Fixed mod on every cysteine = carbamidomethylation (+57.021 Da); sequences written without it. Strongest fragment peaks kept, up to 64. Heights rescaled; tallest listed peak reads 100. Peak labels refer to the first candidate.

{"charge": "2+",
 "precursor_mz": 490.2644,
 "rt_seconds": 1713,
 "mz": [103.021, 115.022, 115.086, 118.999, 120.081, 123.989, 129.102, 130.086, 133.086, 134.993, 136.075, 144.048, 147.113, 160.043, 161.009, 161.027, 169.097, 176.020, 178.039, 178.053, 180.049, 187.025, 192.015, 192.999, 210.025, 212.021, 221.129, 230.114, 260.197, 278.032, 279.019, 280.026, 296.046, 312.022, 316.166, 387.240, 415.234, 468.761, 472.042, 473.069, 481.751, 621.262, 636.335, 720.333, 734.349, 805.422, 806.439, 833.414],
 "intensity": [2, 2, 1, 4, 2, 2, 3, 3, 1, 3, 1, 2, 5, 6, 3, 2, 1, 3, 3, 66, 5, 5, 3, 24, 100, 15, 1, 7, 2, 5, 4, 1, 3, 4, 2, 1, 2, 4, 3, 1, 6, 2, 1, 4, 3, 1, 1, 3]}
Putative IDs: none found
Measured neutral mass: 978.514 Da

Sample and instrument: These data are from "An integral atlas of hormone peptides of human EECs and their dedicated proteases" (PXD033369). Source species: Homo sapiens. Sample conditions: genotype: PCSK1 and PCSK2 double knockout. Digestion: trypsin. For these measurements the instrument was Orbitrap Exploris 480.